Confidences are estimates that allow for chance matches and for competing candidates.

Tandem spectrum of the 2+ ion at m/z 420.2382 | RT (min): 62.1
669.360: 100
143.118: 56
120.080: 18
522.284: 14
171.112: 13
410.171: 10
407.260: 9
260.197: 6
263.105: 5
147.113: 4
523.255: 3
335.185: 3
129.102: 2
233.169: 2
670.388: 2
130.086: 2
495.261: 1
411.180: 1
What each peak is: 120.080 is imm. F, 129.102 is y1-H2O, 130.086 is y1-NH3, 143.118 is a2, 147.113 is y1, 171.112 is b2, 260.197 is y2, 263.105 is internal FD, 335.185 is y5^2, 407.260 is y3, 410.171 is internal FDF, 522.284 is y4, 523.255 is internal LFDF, 669.360 is y5
Peptide call: GLFDFLK
Chance of being right: 99%
Competing matches: none in contention
Mods: none | Monoisotopic mass: 838.4589 Da | Precursor error: +3.5 ppm | Cleavages seen: 5 of 6 | Precursor neutral mass: 838.462 Da

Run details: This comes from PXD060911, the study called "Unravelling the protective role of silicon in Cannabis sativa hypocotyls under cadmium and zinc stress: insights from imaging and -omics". Sample from Cannabis sativa. The sample was digested using trypsin. Data were collected with CID fragmentation on TripleTOF 6600.